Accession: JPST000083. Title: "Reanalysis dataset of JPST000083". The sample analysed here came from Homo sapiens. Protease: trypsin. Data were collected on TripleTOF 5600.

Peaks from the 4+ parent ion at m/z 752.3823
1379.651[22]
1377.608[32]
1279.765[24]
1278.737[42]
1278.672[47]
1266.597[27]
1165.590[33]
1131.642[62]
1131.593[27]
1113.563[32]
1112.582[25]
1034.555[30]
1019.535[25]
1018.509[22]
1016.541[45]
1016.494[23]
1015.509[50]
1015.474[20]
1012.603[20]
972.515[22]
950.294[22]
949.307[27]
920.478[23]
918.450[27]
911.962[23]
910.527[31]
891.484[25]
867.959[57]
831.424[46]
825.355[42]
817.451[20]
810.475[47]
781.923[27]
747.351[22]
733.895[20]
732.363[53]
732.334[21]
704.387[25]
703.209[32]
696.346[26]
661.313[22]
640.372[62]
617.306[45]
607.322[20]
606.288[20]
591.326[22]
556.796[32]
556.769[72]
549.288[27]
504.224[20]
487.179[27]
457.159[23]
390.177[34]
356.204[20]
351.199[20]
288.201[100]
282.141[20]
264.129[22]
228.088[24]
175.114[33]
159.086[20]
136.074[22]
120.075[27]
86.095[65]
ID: NFQNIFPPSATLHLSNIPPSVAEEDLR
Match confidence: fairly high, 90%
Calculated monoisotopic mass: 3005.5247 Da
Mass error: -8.2 ppm
Share of listed intensity explained: 29%
Cleavages seen: 9 of 26
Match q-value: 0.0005
From protein: Polypyrimidine tract-binding protein 2 (PTBP2, Q9UKA9)
Residues: 446-472
Organism: Homo sapiens
Ion assignments: {"immonium L/I": 86.10, "y2": 288.20, "b3": 390.18, "b4": 504.22, "int(PSATLH)": 607.32, "b5": 617.31, "y5": 661.31, "y6": 732.36, "b6-NH3": 747.35, "b14-H2O(2+)": 781.92, "y7": 831.42, "y8": 918.45, "y18-H2O(2+)": 972.52, "y9": 1015.51, "y21-NH3(2+)": 1113.56}